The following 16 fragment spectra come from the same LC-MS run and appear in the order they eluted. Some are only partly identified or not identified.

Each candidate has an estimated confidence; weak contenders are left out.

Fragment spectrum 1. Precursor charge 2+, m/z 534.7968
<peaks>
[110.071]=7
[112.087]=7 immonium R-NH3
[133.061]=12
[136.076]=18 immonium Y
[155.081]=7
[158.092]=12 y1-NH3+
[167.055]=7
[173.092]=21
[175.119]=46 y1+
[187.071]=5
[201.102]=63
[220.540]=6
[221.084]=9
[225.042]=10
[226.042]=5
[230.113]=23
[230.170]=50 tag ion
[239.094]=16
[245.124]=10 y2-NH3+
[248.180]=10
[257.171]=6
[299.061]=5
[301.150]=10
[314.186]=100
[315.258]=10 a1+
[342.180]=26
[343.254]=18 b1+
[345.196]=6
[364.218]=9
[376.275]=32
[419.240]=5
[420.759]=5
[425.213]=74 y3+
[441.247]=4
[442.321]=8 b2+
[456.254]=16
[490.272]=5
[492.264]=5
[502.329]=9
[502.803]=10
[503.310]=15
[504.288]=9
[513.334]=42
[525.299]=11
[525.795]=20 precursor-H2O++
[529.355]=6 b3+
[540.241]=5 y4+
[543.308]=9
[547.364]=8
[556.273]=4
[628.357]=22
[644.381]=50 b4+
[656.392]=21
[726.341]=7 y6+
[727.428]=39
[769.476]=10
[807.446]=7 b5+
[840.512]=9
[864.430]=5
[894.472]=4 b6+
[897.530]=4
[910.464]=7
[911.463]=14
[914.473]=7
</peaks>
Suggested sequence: (tmt)-IVSN(deam)YSR 0.99

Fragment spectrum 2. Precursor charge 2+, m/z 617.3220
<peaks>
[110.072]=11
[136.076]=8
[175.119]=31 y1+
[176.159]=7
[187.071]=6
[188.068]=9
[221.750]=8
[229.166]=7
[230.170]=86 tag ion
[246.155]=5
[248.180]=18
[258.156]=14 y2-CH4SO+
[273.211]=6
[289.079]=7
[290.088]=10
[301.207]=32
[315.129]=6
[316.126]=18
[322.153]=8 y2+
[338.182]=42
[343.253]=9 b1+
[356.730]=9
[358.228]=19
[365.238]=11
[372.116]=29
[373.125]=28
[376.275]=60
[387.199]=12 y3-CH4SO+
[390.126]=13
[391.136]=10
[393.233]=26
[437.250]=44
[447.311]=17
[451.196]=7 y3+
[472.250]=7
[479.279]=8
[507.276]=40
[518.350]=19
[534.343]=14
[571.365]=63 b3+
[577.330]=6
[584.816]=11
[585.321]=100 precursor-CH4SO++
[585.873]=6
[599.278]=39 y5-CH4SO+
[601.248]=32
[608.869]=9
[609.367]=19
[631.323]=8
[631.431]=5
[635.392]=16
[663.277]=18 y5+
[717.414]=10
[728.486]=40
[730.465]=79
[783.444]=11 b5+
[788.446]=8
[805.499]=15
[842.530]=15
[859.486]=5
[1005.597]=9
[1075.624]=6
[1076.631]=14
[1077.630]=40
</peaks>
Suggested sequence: (tmt)-ILDPDEM(ox)R 0.65

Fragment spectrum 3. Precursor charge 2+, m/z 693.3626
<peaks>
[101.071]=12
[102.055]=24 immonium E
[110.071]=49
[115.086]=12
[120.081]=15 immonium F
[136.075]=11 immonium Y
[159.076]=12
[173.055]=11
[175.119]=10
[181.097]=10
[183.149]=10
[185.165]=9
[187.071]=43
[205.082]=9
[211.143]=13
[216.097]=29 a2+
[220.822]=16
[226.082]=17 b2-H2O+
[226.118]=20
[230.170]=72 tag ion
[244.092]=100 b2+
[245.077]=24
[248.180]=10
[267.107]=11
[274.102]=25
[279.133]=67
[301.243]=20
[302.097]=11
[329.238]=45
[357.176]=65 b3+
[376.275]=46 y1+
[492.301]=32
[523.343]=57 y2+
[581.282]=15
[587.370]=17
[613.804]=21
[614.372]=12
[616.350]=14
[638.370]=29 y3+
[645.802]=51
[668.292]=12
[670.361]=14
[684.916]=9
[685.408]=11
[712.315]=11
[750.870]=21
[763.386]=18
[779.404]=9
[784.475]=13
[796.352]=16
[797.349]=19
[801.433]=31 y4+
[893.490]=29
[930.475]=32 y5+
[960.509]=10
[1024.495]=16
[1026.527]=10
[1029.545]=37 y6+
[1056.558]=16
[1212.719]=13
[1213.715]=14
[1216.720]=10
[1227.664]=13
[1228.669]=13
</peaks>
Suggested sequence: NEIVEYDFK(tmt) 0.99

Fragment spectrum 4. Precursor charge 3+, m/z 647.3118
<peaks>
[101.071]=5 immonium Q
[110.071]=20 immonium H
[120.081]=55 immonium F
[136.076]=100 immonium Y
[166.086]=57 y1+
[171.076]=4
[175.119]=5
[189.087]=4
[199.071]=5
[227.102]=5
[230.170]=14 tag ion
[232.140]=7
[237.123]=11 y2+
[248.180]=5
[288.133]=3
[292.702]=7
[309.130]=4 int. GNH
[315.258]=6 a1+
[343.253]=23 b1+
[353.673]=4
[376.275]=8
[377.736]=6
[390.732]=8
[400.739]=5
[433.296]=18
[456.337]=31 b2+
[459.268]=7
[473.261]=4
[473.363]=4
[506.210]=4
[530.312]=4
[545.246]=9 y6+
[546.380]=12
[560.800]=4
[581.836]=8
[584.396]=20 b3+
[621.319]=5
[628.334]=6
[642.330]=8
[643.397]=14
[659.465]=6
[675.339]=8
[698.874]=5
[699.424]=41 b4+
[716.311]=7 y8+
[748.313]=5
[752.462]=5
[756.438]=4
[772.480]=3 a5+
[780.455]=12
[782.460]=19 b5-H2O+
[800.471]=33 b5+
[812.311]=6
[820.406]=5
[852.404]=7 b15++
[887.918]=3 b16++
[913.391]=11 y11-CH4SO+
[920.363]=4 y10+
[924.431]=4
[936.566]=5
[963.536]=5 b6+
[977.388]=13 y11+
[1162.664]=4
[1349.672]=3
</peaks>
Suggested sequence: (tmt)-IIQDTYGGM(ox)GNHGGGAF 0.99

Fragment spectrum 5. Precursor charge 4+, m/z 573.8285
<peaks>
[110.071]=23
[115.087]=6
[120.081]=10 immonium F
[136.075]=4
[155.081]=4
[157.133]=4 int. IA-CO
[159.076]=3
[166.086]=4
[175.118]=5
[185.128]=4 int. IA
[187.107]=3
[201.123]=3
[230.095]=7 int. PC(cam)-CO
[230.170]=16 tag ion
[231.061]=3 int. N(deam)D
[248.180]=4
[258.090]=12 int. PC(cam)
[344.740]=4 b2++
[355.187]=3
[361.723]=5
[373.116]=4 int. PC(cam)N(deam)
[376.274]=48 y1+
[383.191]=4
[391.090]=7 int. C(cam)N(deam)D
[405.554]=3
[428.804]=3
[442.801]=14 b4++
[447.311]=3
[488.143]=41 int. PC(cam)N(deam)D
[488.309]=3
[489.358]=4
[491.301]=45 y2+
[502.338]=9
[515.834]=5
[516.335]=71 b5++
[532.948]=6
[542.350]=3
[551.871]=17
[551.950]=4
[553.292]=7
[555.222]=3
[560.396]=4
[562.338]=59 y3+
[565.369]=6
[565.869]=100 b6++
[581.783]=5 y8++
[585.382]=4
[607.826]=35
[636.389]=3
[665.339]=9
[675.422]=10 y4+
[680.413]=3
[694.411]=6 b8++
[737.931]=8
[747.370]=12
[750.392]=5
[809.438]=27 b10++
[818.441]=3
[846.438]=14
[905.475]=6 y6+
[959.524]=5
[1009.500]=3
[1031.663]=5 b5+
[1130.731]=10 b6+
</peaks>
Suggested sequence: (tmt)-TK(tmt)PVFVPC(cam)N(deam)DIADK(tmt) 0.95

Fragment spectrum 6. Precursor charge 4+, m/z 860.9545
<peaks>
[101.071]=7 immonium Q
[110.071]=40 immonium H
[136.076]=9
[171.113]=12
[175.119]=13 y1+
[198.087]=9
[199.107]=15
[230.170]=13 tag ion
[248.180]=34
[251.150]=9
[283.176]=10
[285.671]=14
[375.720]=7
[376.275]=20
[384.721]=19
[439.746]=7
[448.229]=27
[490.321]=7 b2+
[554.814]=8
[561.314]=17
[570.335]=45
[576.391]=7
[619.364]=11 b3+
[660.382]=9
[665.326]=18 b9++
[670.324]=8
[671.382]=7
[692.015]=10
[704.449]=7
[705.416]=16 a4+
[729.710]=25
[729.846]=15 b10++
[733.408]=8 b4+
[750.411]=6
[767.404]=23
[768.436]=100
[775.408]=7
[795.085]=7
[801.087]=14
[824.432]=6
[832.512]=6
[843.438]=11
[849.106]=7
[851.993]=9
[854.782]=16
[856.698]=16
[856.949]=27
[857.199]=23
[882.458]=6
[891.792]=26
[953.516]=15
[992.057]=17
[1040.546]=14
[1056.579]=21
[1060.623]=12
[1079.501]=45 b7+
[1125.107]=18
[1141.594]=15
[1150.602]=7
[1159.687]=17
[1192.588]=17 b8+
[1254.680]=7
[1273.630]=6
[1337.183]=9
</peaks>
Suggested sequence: (tmt)-FIENC(cam)ADIHEGETVIITSGQPTPGQLRAR via the M+2 peak 0.85

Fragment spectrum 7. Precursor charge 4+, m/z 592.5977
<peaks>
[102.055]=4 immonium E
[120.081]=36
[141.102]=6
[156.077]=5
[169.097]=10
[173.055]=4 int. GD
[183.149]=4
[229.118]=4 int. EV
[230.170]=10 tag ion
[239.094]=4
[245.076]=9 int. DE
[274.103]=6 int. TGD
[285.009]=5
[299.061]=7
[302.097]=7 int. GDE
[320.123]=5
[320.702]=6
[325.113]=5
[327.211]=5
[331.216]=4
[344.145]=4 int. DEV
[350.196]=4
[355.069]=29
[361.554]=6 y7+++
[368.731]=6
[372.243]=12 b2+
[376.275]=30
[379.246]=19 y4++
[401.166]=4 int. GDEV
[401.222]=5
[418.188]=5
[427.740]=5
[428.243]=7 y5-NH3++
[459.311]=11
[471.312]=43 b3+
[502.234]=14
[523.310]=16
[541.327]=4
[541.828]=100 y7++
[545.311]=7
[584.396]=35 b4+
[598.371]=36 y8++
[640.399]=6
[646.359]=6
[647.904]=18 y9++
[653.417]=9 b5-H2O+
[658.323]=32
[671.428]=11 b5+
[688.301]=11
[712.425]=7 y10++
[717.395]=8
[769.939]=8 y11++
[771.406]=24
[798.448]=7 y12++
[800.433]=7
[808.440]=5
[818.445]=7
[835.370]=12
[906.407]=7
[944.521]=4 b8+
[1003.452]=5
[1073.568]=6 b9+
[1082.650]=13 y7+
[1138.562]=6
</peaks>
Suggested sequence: (tmt)-AAVLSTGDEVIPIDQK(tmt)PR 0.99

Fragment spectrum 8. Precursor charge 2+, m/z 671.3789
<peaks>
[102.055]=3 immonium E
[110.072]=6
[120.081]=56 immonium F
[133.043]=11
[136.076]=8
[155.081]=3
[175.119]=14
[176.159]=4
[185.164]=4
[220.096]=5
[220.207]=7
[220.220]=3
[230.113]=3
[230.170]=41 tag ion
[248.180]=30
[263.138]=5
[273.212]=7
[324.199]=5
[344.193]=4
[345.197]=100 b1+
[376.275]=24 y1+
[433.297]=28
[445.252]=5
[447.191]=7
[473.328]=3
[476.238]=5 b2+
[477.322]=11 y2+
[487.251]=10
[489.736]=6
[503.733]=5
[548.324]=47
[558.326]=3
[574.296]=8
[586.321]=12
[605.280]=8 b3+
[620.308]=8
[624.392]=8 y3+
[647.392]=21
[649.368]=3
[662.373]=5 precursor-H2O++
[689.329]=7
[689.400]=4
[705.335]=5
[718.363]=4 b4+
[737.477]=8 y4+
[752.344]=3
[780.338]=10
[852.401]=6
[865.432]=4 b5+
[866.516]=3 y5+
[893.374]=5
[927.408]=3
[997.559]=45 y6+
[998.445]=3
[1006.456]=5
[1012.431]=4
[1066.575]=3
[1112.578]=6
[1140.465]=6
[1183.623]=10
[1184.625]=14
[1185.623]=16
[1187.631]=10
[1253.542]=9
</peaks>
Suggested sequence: (tmt)-N(deam)MELFTK(tmt) 0.99

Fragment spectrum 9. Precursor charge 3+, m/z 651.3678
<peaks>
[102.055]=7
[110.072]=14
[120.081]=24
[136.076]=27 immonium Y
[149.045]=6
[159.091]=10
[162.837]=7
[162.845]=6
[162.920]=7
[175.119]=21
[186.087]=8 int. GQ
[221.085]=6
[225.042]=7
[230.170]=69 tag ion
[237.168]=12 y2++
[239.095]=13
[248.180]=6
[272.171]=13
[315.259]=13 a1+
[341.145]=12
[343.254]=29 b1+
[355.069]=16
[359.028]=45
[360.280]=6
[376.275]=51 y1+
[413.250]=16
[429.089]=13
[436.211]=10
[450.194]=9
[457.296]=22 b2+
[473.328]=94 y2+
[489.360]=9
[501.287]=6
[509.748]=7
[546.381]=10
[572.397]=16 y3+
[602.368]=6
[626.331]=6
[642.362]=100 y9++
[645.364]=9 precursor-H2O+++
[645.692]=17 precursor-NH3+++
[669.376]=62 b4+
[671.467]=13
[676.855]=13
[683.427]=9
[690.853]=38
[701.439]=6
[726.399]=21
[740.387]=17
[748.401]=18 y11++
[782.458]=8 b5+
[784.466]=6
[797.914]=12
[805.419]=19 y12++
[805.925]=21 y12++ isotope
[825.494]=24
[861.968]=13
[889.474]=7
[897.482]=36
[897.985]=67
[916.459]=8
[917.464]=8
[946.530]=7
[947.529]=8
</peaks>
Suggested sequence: (tmt)-LNPDLYVGQEVPK(tmt) with a sodium ion in place of a proton (+21.982 Da); the site is not settled 0.90

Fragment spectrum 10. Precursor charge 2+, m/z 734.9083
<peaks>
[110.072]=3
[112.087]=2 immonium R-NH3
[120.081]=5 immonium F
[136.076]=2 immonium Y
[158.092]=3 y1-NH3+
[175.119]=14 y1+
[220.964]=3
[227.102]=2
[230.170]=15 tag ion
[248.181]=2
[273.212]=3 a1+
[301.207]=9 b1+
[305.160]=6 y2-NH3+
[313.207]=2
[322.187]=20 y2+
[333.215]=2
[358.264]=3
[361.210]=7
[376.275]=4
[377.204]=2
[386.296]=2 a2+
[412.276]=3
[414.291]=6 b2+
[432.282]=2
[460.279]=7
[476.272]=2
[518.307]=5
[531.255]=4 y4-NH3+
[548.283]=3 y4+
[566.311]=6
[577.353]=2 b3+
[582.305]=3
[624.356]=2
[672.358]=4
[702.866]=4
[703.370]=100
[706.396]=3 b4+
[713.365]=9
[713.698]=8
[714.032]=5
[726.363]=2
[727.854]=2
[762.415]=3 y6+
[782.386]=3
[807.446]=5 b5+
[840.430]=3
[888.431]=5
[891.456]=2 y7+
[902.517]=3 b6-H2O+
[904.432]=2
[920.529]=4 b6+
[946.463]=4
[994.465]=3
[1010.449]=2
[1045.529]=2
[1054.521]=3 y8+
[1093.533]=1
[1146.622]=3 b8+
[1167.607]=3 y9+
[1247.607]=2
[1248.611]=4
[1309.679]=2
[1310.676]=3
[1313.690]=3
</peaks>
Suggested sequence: (tmt)-ALYETIPEFR via the M+1 peak 0.99

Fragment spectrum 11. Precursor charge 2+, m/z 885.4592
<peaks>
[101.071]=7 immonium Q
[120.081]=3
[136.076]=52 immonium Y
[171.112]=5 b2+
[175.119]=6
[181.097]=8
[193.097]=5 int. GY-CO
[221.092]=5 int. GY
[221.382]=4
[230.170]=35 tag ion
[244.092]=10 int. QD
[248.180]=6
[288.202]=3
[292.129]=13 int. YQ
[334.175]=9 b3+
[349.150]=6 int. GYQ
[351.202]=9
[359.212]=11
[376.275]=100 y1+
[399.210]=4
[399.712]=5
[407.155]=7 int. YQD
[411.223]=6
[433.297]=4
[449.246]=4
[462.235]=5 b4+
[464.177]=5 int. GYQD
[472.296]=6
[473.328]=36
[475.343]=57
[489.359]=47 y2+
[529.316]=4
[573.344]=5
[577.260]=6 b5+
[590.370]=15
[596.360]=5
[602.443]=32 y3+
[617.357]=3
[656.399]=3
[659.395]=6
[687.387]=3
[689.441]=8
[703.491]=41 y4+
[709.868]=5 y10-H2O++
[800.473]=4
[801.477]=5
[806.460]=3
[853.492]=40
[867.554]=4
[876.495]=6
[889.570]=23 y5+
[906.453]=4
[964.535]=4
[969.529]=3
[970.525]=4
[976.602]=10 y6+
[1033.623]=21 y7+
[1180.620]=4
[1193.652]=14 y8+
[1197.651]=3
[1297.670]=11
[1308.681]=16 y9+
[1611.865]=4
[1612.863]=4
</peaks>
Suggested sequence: LGYQDC(cam)GSWTLLK(tmt) 0.99

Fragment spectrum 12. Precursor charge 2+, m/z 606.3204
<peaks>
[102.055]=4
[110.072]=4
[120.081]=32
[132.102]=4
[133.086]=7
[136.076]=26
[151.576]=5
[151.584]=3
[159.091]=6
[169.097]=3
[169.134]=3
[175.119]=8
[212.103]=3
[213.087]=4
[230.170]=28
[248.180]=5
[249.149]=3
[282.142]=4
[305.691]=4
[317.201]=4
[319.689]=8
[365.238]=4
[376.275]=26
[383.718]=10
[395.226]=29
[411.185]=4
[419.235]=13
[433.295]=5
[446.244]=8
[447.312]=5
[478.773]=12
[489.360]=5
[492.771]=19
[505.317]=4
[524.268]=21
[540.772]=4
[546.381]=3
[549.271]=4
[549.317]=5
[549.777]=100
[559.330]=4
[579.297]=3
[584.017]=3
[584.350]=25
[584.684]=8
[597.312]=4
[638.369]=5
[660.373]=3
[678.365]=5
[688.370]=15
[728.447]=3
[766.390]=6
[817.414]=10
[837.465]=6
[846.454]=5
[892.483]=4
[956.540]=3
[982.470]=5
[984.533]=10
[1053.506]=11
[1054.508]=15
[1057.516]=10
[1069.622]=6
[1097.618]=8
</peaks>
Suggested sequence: no peptide assigned

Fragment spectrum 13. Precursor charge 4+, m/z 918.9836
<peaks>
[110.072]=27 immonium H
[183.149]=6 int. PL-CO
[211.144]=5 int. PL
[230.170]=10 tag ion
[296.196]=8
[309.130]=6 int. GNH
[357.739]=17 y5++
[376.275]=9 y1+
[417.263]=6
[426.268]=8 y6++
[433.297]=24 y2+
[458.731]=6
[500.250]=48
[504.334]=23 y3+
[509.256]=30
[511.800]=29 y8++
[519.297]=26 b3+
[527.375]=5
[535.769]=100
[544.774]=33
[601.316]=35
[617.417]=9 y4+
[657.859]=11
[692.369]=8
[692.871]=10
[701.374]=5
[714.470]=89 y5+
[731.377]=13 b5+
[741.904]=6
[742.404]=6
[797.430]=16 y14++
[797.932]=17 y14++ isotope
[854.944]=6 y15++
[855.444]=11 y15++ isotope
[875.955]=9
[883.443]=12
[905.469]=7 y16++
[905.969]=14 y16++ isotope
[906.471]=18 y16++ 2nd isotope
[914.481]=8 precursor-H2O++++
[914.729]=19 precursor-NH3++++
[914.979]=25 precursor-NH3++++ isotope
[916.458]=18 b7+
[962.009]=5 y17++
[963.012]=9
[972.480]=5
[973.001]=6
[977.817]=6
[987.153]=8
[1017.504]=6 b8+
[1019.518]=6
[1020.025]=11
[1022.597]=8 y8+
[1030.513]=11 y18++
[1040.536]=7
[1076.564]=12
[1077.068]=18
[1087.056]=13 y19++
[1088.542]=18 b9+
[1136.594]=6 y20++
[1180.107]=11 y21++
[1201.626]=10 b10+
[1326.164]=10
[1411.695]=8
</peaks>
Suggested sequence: (tmt)-STTPDGQTALLSVIDITDGNATLDGNHPLAGK(tmt) and a sodium ion in place of a proton (+21.982 Da), position not fixed by the fragments 0.90

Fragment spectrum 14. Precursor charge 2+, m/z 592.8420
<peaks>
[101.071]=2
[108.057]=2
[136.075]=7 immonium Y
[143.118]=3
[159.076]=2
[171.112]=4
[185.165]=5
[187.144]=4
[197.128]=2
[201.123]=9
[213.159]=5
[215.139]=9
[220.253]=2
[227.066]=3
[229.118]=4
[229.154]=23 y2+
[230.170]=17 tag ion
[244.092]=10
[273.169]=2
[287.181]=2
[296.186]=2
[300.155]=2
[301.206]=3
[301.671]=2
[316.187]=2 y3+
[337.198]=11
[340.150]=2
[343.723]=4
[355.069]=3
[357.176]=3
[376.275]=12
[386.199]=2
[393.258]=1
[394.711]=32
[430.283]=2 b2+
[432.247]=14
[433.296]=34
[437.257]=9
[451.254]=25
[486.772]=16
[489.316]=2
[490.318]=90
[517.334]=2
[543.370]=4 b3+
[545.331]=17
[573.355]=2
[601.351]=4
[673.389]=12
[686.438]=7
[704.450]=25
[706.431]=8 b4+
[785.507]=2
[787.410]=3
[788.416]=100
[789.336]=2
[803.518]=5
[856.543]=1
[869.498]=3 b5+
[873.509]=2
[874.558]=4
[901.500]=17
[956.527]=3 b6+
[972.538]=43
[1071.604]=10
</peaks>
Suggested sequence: (tmt)-LSLYYSPL 0.55

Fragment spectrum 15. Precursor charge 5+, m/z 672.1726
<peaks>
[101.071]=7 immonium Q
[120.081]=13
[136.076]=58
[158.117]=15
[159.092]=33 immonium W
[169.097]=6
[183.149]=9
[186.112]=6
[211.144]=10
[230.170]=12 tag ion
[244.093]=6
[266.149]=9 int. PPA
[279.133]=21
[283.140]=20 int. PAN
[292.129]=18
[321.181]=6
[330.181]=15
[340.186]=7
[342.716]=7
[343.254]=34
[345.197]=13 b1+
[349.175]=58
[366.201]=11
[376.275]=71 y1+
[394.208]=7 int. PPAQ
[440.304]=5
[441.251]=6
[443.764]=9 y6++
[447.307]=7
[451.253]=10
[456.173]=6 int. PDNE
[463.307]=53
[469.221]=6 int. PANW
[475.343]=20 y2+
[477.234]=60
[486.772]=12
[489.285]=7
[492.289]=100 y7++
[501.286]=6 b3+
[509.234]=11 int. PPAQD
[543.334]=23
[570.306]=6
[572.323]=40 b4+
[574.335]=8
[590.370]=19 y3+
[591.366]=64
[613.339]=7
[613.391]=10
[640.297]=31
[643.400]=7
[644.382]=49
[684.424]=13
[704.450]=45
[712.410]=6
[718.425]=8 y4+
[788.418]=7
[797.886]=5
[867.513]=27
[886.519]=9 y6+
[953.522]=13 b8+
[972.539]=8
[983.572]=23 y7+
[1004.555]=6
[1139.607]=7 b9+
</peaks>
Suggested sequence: (tmt)-N(deam)GVAVPANWPDNELIGNGVIIPPAQDVK(tmt) 0.90

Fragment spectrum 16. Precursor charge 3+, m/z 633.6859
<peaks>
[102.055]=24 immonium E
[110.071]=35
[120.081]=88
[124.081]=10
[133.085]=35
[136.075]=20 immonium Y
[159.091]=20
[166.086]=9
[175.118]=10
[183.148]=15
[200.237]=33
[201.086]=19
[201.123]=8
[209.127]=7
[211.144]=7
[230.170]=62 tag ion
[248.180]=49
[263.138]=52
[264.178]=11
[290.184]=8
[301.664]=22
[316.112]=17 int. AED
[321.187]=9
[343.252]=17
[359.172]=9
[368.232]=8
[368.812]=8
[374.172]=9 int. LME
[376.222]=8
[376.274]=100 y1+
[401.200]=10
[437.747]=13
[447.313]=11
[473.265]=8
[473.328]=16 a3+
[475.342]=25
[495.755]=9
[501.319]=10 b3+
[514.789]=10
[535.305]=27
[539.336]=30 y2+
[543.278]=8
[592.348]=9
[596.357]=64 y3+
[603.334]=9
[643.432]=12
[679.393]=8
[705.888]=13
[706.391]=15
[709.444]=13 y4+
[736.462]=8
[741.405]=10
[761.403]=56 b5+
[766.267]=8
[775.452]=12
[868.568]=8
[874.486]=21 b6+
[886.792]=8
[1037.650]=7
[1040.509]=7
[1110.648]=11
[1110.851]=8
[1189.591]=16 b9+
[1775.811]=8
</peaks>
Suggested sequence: (tmt)-ASLMELAEDLGYK(tmt) via the M+1 peak 0.99

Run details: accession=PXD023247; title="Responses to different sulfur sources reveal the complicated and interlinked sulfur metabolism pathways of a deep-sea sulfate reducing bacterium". Taxon: Oceanidesulfovibrio marinus. Conditions of this sample: run type: fraction series; strain: CS1; material: cells. Proteolysis was carried out with trypsin. Note that the data were acquired on Q Exactive Plus with HCD fragmentation.